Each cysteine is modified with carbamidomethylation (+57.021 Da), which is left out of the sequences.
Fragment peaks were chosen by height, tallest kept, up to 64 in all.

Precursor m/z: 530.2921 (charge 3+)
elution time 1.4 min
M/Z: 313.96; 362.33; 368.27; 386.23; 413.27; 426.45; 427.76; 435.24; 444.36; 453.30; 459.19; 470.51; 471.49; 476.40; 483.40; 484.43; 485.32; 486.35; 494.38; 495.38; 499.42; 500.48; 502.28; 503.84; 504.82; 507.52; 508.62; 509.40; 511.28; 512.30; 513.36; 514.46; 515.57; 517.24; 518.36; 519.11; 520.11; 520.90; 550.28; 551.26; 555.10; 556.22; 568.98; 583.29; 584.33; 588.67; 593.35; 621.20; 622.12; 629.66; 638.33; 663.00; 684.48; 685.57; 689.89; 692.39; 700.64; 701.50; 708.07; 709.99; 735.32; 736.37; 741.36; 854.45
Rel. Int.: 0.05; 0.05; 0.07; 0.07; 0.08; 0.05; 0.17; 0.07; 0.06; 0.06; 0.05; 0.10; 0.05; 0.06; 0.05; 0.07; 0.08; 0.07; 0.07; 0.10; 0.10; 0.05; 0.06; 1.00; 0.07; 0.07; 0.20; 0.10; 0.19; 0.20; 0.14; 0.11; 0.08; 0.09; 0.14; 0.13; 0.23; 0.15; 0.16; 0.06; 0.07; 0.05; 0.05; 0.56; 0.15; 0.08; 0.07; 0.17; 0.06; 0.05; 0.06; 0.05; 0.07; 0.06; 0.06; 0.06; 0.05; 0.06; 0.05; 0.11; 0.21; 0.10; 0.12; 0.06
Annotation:
- 435.24: y3 +FLR
- 550.28: y4 +D
- 621.20: y5 +A
- 735.32: y6 +N
- 503.84: y9^2 +TGL
- 638.33: y12^2 +VGI
- 709.99: y13^2 +E[Methyl]
- 413.27: b4
- 583.29: b6 +GI
- 741.36: b8 +TG
- 854.45: b9 +L
- 427.76: b9^2
- 520.11: b11^2 +NA
- 511.28: b11-18^2
- 584.33: b6 M+1
- 622.12: y5 M+1
- 736.37: y6 M+1
First choice: VAE[Methyl]VGITGLNADFLR
Chance of being right: 0.85
PTMs: methylation on E3 | Formula: C71H117N19O22 | Monoisotopic mass: 1587.8621 Da | Precursor error: -4.8 ppm | Intensity explained: 48% | Bond coverage: 9 of 14 | Neutral mass: 1587.854 Da | Order not shown by the fragments: V1-A2, G5-I6, T7-G8, F13-R15

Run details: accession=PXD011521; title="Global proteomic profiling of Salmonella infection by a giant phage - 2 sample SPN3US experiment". Protease: trypsin. Which instrument? LTQ Orbitrap Velos. The fragment scans are low resolution (about ±0.5 m/z).